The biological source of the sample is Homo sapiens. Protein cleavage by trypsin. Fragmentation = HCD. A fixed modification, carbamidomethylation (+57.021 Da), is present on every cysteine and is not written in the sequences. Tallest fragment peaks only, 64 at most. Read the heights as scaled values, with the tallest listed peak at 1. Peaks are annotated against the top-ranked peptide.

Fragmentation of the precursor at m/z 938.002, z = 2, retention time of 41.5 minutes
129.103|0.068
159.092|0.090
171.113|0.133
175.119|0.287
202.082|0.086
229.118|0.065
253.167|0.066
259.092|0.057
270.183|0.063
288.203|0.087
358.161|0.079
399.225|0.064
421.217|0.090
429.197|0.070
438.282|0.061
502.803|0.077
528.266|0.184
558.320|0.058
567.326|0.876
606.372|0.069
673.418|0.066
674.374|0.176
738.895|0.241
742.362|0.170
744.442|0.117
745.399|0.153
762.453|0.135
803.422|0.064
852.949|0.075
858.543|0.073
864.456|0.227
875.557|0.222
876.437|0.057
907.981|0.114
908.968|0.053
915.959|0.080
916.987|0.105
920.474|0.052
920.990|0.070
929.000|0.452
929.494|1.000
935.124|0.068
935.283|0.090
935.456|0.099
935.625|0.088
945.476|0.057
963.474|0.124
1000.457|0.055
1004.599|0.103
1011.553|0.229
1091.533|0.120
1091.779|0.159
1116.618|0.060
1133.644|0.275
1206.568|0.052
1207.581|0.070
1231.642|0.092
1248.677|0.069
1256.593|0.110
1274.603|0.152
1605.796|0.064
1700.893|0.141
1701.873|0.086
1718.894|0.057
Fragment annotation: b2+ at 171.113; y1+ at 175.119; internal-VE at 229.118; internal-EE at 259.092; b3+ at 270.183; y2+ at 288.203; internal-VEE at 358.161; b4+ at 399.225; internal-AVEE at 429.197; y8++ at 502.803; b5+ at 528.266; y9-H2O++ at 558.320; y9++ at 567.326; y5-NH3+ at 673.418; y11++ at 674.374; y12++ at 738.895; b7+ at 742.362; y13++ at 803.422; y14++ at 852.949; y7+ at 875.557; p-H2O++ at 929.000; p-NH3++ at 929.494; b9+ at 1000.457; y8+ at 1004.599; y9-NH3+ at 1116.618; y9+ at 1133.644; y10-NH3+ at 1231.642; y10+ at 1248.677; b15+ at 1700.893
Candidate sequences: {"VAVEEVDEEGKFVRLR": "near certain"}
Molecular formula: C82H135N23O27
Calculated monoisotopic mass: 1873.9898 Da
Explained intensity: 61%
Protein: Prelamin-A/C (LMNA, P02545)
Location: 440-455
Neutral mass: 1873.989 Da
Order not shown by the fragments: V1-A2, G10-R14